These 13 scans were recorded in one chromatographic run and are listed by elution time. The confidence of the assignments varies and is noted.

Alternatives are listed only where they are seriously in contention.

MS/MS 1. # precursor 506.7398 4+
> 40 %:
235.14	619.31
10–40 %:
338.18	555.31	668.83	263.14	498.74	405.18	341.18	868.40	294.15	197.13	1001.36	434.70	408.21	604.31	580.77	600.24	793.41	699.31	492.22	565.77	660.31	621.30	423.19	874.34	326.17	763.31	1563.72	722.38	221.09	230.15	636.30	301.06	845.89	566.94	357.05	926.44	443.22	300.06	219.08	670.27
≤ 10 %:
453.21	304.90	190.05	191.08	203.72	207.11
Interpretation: VYAGPEHPHAAQM[Oxidation]PVEM[Oxidation]K
ID confidence: 90%
Precursor mass error: +0.5 ppm | Precursor neutral mass: 2022.930 Da
Interpreted peaks: 230.15 y2-CH4SO, 235.14 a2, 263.14 b2, 294.15 y2, 326.17 int. PVE, 405.18 y3-H2O, 423.19 y3, 555.31 y5-CH4SO, 565.77 b11(2+), 619.31 y5, 845.89 y15(2+)

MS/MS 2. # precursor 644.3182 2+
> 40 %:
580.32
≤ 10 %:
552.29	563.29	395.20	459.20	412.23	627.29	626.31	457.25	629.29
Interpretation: no peptide assigned
Precursor neutral mass: 1286.622 Da

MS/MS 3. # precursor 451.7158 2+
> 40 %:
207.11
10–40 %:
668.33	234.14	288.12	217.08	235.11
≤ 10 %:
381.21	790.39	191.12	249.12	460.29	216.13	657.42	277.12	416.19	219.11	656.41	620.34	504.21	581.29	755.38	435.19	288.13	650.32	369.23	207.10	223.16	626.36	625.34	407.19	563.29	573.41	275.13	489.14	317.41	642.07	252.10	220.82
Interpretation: SFSEAFSK
ID confidence: 70%
Also possible: anything else - 30%
Precursor neutral mass: 901.417 Da
Interpreted peaks: 191.12 int. AF-CO, 207.11 a2, 216.13 y2-H2O, 217.08 int. SE, 219.11 int. AF, 234.14 y2, 235.11 b2, 288.12 int. SEA, 381.21 y3, 435.19 int. FSEA, 504.21 b5-H2O, 563.29 y5-H2O, 581.29 y5, 650.32 y6-H2O, 668.33 y6

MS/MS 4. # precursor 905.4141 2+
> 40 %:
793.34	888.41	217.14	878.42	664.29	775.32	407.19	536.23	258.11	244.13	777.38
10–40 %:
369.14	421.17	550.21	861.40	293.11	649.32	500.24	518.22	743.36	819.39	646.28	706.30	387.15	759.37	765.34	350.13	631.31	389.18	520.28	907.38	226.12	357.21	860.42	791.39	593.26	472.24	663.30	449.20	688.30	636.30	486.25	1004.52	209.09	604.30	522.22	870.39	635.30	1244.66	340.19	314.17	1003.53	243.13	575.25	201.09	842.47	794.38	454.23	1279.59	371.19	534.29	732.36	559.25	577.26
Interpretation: no reliable match
Precursor neutral mass: 1808.814 Da

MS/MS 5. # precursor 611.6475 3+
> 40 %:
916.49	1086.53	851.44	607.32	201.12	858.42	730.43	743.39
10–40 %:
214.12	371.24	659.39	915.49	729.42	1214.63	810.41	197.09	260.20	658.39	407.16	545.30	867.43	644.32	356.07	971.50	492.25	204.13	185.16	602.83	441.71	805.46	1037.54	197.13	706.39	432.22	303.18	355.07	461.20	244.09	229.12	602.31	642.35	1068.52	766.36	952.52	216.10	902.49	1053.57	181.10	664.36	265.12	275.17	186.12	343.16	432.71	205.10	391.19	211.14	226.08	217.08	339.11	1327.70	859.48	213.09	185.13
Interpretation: not identified
Precursor neutral mass: 1831.921 Da
A peptide near this m/z would explain some peaks: TGFGEALLEAGR (2+), giving 303.18 y3, 432.22 y4, 545.30 y5, 658.39 y6, 729.42 y7, 915.49 y9

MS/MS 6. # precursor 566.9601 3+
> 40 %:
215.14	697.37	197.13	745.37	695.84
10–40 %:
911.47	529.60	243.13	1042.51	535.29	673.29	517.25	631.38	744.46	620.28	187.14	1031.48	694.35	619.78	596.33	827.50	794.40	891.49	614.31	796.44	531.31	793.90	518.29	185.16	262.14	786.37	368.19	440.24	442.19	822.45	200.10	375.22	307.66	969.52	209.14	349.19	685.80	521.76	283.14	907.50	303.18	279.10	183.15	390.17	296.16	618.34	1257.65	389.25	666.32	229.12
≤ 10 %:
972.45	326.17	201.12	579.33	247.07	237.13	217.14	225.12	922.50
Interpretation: ELAQTIMDVTGVHQR selected as M+1
ID confidence: 90%
Precursor neutral mass: 1697.858 Da (M+1 peak)
Interpreted peaks: 215.14 a2, 225.12 b2-H2O, 243.13 b2, 296.16 b3-H2O, 303.18 y2, 349.19 y6(2+), 440.24 y3, 521.76 y9(2+), 596.33 y5, 697.37 y6, 796.44 y7, 911.47 y8, 1042.51 y9
Probably co-isolated: LPVEEYFKDEFKR (3+), giving 579.33 y4, 694.35 y5, 822.45 y6, 969.52 y7

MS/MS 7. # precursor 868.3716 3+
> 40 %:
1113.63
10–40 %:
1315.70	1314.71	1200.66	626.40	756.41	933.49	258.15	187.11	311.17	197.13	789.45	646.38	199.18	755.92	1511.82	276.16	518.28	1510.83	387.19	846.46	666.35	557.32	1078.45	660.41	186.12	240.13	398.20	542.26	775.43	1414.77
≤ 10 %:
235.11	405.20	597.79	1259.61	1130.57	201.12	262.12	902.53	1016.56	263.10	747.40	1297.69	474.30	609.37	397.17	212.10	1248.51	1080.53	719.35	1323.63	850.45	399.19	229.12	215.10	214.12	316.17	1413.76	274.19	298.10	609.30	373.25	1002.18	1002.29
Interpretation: unassigned
Precursor neutral mass: 2602.093 Da
A peptide near this m/z would explain some peaks: IIPVNSPNIESVTVVR (2+), giving 274.19 y2, 373.25 y3, 474.30 y4, 660.41 y6, 789.45 y7, 902.53 y8, 1113.63 y10, 1200.66 y11, 1314.71 y12, 1413.76 y13, 1510.83 y14

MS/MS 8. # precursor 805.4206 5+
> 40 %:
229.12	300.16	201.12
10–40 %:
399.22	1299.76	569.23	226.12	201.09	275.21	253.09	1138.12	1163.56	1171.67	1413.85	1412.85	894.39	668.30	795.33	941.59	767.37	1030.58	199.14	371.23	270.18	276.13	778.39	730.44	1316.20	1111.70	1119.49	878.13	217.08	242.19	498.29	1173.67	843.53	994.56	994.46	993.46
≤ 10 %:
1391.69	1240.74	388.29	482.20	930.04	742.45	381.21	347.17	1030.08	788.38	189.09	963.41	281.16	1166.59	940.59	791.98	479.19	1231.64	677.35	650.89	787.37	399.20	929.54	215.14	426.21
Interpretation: no confident match
Precursor neutral mass: 4022.067 Da
A peptide near this m/z would explain some peaks: VEAVVVSTQHDPEPAGMSEAEFQAVIKNDVIENVIKK (5+), giving 229.12 b2, 275.21 y2, 300.16 b3, 388.29 y3, 399.22 b4, 498.29 b5, 730.44 y6, 843.53 y7, 1171.67 y10, 1299.76 y11, 1391.69 b13, 1412.85 y12

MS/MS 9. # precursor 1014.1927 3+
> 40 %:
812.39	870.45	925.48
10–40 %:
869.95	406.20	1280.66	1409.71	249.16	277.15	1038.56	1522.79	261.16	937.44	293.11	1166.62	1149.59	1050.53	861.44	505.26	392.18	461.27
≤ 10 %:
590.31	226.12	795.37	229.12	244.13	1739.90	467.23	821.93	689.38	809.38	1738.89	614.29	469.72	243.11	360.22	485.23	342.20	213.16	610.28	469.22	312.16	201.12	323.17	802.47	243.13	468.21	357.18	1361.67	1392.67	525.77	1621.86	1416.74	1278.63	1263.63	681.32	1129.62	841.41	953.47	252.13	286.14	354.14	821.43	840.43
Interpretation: no reliable match
Precursor neutral mass: 3039.556 Da
A peptide near this m/z would explain some peaks: LYEVLENQIIPTFYER (2+), giving 277.15 b2, 406.20 b3, 467.23 y3, 505.26 b4, 614.29 y4, 812.39 y6, 861.44 b7, 925.48 y7, 1038.56 y8, 1166.62 y9, 1280.66 y10, 1409.71 y11, 1522.79 y12, 1621.86 y13

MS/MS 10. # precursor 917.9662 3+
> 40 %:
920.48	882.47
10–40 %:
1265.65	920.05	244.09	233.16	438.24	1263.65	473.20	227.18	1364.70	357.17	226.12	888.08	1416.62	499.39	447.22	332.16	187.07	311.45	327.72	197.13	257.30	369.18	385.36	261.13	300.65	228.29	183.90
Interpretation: unknown
Precursor neutral mass: 2750.877 Da

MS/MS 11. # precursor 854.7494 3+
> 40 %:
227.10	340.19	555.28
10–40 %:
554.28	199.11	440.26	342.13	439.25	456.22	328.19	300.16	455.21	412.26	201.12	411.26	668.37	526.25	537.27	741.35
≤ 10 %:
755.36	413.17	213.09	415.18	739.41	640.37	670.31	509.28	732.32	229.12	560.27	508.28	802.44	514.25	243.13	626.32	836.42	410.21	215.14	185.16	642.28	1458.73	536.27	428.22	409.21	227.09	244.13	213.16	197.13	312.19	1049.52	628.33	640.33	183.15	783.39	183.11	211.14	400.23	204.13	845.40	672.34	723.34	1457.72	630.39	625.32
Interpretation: no peptide assigned
Precursor neutral mass: 2561.226 Da

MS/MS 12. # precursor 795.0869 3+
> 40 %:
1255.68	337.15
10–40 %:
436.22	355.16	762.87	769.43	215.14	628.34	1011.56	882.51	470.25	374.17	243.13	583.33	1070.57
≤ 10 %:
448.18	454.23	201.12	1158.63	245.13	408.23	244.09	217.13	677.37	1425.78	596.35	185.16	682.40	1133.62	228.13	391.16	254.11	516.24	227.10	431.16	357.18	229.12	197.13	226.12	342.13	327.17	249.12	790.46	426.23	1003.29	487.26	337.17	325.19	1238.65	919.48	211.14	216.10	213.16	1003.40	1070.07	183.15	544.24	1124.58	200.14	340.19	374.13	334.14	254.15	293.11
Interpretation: unidentified
Precursor neutral mass: 2382.239 Da

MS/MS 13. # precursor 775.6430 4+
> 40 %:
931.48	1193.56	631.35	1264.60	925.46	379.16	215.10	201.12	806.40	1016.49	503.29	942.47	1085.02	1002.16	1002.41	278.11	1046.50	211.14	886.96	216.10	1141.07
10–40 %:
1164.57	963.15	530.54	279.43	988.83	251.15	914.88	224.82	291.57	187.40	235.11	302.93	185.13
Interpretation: no reliable match
Precursor neutral mass: 3098.543 Da

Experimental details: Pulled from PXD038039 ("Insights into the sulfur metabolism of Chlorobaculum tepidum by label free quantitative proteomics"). The specimen is from Chlorobaculum tepidum TLS. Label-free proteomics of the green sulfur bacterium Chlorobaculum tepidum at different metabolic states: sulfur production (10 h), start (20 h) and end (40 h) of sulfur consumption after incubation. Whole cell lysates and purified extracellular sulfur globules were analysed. Sample conditions: material: whole cell lysate; time: 20 hours post incubation. The protein sample was treated with trypsin for digestion. The peptide ions were fragmented by HCD.